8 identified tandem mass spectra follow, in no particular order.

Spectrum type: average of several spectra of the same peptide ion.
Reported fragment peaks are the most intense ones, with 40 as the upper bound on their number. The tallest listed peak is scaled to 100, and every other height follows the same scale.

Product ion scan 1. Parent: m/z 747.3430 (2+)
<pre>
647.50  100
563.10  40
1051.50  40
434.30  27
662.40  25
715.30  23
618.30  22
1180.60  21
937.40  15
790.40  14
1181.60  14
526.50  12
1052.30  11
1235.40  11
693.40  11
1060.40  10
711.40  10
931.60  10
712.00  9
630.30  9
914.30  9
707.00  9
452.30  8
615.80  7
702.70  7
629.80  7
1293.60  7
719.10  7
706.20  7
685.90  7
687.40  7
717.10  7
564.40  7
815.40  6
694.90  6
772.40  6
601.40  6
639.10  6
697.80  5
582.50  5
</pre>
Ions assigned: 434.30 -> y4; 526.50 -> y9²⁺; 563.10 -> y5; 647.50 -> y11²⁺; 662.40 -> y6; 687.40 -> b6-NH3; 712.00 -> y12²⁺; 772.40 -> y7-H2O; 790.40 -> y7; 815.40 -> b7-NH3; 914.30 -> b8-NH3; 931.60 -> b8; 937.40 -> y8; 1051.50 -> y9; 1052.30 -> y9 iso1; 1060.40 -> b9; 1180.60 -> y10; 1181.60 -> y10 iso1; 1293.60 -> y11
Possible peptides:
1. AELENM(ox)QVESEAK | very high
Formula: C60H100N16O26S | Bond coverage: 9 of 12 | Order not shown by the fragments: S10-K13

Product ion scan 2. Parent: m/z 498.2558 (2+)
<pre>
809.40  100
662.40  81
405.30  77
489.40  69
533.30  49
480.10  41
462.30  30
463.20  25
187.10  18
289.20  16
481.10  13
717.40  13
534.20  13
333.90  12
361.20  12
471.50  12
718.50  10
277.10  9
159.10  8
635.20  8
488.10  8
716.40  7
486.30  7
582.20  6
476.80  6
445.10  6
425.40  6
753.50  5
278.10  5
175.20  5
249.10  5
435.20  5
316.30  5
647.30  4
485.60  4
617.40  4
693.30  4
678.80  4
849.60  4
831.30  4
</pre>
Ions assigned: 159.10 -> a2; 187.10 -> b2; 361.20 -> y3; 405.30 -> y7²⁺; 435.20 -> a4; 445.10 -> b4-H2O; 462.30 -> y4; 463.20 -> b4; 489.40 -> prec-H2O²⁺; 533.30 -> y5; 534.20 -> b5; 635.20 -> b6; 662.40 -> y6; 809.40 -> y7; 831.30 -> b8-H2O
Possible peptides:
1. DAFEATTLK | very high
Formula: C44H70N10O16 | Bond coverage: 5 of 8 | Order not shown by the fragments: D1-A2, T7-K9

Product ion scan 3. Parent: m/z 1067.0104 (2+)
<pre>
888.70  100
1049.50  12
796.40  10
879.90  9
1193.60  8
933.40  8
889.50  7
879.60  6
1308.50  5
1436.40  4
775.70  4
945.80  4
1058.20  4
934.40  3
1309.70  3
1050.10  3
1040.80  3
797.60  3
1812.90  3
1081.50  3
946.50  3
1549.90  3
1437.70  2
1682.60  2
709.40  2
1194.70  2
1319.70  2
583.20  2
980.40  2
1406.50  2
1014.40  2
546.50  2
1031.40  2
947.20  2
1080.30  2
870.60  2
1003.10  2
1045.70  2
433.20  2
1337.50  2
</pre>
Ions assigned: 433.20 -> y3; 709.40 -> y5; 796.40 -> y6; 797.60 -> y6 iso1; 879.60 -> y14-H2O²⁺; 888.70 -> y14²⁺; 933.40 -> y7; 934.40 -> y7 iso1; 1058.20 -> prec-H2O²⁺; 1193.60 -> y9; 1194.70 -> y9 iso1; 1308.50 -> y10; 1319.70 -> b11-H2O; 1549.90 -> y12; 1812.90 -> b15-NH3
Possible peptides:
1. ELDPELQDLFHSYLEER | very high
Formula: C95H141N23O33 | Bond coverage: 8 of 16 | Order not shown by the fragments: E1-D3, P4-E5, L6-Q7, L9-F10, Y13-L14, E15-R17

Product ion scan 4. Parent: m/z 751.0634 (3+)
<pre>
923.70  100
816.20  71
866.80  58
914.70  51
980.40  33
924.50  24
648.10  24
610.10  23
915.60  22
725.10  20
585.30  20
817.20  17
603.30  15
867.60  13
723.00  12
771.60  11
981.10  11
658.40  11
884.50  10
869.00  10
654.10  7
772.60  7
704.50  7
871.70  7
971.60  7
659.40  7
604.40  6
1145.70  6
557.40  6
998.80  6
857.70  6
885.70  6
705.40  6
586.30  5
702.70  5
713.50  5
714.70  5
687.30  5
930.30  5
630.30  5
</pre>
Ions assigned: 557.40 -> y5; 603.30 -> b5-H2O; 604.40 -> b5-H2O iso1; 658.40 -> y6; 771.60 -> y7; 772.60 -> y7 iso1; 816.20 -> y14²⁺; 866.80 -> y15²⁺; 884.50 -> y8; 914.70 -> y16-H2O²⁺; 923.70 -> y16²⁺; 980.40 -> y17²⁺; 1145.70 -> y10
Possible peptides:
1. EYINTFPQLFNILTTHATK | very high
Formula: C105H159N25O30 | Bond coverage: 9 of 18 | Order not shown by the fragments: E1-Y2, F6-L9, F10-N11, T15-K19

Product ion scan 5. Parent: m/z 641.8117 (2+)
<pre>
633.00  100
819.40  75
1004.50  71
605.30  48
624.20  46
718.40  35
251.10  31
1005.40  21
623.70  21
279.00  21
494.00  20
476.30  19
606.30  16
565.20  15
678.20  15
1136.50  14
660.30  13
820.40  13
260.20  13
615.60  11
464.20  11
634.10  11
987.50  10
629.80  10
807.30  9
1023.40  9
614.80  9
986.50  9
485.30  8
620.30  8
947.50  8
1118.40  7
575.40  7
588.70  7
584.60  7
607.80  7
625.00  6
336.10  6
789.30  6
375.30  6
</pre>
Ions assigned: 251.10 -> a2; 260.20 -> y2; 279.00 -> b2; 336.10 -> b3; 375.30 -> y3; 464.20 -> b4; 476.30 -> y4; 565.20 -> b5; 575.40 -> y10-H2O²⁺; 584.60 -> y10²⁺; 605.30 -> y5; 606.30 -> y5 iso1; 633.00 -> prec-H2O²⁺; 660.30 -> b6-H2O; 678.20 -> b6; 718.40 -> y6; 789.30 -> b7-H2O; 807.30 -> b7; 819.40 -> y7; 820.40 -> y7 iso1; 947.50 -> y8; 986.50 -> y9-H2O; 987.50 -> y9-NH3; 1004.50 -> y9; 1023.40 -> b9; 1118.40 -> b10-H2O; 1136.50 -> b10
Possible peptides:
1. DYGQTIETDIK | very high
Formula: C55H87N13O22 | Bond coverage: 10 of 10 | Order not shown by the fragments: none

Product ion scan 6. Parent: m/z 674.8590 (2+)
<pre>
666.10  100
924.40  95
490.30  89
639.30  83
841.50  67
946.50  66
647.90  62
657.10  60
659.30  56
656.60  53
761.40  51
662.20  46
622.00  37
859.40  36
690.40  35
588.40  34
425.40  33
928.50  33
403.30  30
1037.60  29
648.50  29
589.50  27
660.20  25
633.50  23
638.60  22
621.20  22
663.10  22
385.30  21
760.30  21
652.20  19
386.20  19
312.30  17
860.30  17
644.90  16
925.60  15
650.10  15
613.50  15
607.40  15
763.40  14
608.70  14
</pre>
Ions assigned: 312.30 -> b3; 385.30 -> y3-H2O; 403.30 -> y3; 425.40 -> b4; 490.30 -> y4; 588.40 -> b5; 659.30 -> b6; 660.20 -> b6 iso1; 666.10 -> prec-H2O²⁺; 690.40 -> y6; 760.30 -> b7; 761.40 -> y7; 841.50 -> b8-H2O; 859.40 -> b8; 860.30 -> b8 iso1; 924.40 -> y8; 925.60 -> y8 iso1; 928.50 -> b9-H2O; 946.50 -> b9; 1037.60 -> y9
Possible peptides:
1. DPVLYATVSQQK | very high
Formula: C60H97N15O20 | Bond coverage: 7 of 11 | Order not shown by the fragments: D1-V3, Q10-K12

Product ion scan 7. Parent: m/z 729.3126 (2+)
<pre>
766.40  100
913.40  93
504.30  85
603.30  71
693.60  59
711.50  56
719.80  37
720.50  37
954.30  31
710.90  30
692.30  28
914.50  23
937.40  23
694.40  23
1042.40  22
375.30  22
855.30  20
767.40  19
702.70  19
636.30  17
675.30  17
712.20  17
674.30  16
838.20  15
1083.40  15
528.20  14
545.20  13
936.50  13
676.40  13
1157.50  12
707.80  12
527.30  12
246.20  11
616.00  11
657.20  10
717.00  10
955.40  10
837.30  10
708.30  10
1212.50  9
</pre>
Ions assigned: 246.20 -> y2; 375.30 -> y3; 504.30 -> y4; 527.30 -> b5-H2O; 528.20 -> b5-NH3; 545.20 -> b5; 603.30 -> y5; 636.30 -> y10²⁺; 674.30 -> b6-H2O; 675.30 -> b6-NH3; 692.30 -> b6; 720.50 -> prec-H2O²⁺; 766.40 -> y6; 767.40 -> y6 iso1; 837.30 -> b7-H2O; 838.20 -> b7-NH3; 855.30 -> b7; 913.40 -> y7; 914.50 -> y7 iso1; 937.40 -> b8-NH3; 954.30 -> b8; 955.40 -> b8 iso1; 1042.40 -> y8; 1083.40 -> b9; 1157.50 -> y9; 1212.50 -> b10
Possible peptides:
1. GENDEFYVEEAR | very high
Formula: C62H88N16O25 | Bond coverage: 9 of 11 | Order not shown by the fragments: G1-E2, A11-R12

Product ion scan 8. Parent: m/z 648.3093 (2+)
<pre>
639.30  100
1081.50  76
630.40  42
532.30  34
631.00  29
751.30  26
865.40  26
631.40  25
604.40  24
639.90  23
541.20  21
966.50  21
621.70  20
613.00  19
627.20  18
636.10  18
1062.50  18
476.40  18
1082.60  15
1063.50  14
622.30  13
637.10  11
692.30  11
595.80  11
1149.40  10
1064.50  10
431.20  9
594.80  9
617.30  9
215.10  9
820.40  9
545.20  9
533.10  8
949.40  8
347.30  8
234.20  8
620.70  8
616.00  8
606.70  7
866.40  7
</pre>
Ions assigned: 215.10 -> b2; 234.20 -> y2; 347.30 -> y3; 431.20 -> b4; 476.40 -> y4; 532.30 -> y9-H2O²⁺; 541.20 -> y9²⁺; 545.20 -> b5; 604.40 -> y5; 639.30 -> prec-H2O²⁺; 692.30 -> b6; 751.30 -> y6; 820.40 -> b7; 865.40 -> y7; 866.40 -> y7 iso1; 949.40 -> b8; 966.50 -> y8; 1062.50 -> b9; 1063.50 -> b9 iso1; 1081.50 -> y9; 1082.60 -> y9 iso1; 1149.40 -> b10
Possible peptides:
1. DVDTNFQELSK | very high
Formula: C55H86N14O22 | Bond coverage: 9 of 10 | Order not shown by the fragments: D1-V2

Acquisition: The sample is from Schizosaccharomyces pombe. Fragmentation: CID. Fragments were measured at unit resolution, so match them within 0.5 m/z.